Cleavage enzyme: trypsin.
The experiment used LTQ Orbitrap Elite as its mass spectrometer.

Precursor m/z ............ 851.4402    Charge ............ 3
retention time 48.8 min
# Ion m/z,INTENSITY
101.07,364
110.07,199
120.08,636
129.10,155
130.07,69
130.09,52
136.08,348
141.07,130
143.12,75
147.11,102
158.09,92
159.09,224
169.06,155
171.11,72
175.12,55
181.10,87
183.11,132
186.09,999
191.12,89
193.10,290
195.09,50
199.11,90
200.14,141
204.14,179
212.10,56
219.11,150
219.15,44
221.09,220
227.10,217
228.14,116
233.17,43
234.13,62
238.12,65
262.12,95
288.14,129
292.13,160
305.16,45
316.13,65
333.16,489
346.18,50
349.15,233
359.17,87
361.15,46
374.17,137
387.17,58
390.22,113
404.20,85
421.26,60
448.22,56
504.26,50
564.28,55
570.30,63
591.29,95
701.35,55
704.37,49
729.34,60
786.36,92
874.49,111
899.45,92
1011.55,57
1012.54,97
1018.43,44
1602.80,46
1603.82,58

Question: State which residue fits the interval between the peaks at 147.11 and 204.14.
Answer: The separation is 57.03, consistent with glycine (G) at residue mass 57.02.

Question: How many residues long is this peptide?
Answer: Residue count: 23.

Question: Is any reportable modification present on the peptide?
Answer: No, nothing to report.

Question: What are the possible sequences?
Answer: ANFAVGYQVPEFAFHGLISNWGK (99%)

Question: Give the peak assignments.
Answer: 186.09 [b(2)], 120.08 [Imm-F], 333.16 [b(3)], 101.07 [Imm-Q], 136.08 [Imm-Y], 193.10 [internal GY-CO], 349.15 [internal GYQ], 159.09 [Imm-W], 221.09 [internal GY], 227.10 [internal PE], 110.07 [Imm-H], 204.14 [y(2)], 292.13 [internal YQ], 129.10 [y(1)-H2O], 169.06 [b(2)-NH3], 219.11 [internal FA], 200.14 [internal QV-CO], 374.17 [internal PEF], 228.14 [internal QV], 390.22 [y(3)], 874.49 [y(8)], 147.11 [y(1)], 591.29 [y(5)], 262.12 [internal NF], 158.09 [a(2)], 199.11 [internal PE-CO], 191.12 [internal FA-CO], 404.20 [b(4)], 143.12 [internal AV-CO], 171.11 [internal AV], 316.13 [b(3)-NH3], 234.13 [internal NF-CO], 729.34 [internal PEFAFH], 421.26 [internal HGLI], 387.17 [b(4)-NH3], 1603.82 [y(14) iso1], 1011.55 [y(9)], 448.22 [internal VGYQ], 130.09 [y(1)-NH3], 504.26 [y(4)], 195.09 [internal HG], 704.37 [y(6)], 1602.80 [y(14)], 305.16 [a(3)]

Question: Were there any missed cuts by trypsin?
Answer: No, none.

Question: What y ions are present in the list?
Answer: y1, y2, y3, y4, y5, y6, y8, y9 and y14.

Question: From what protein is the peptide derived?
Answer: Voltage-dependent anion channel protein 2 (CLF_100932, G7Y4K3, Clonorchis sinensis), residues 227 to 249; number of other genes with the same peptide: 1.

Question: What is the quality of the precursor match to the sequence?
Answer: By calculation the m/z is 851.4289, which means an error of +13.3 ppm.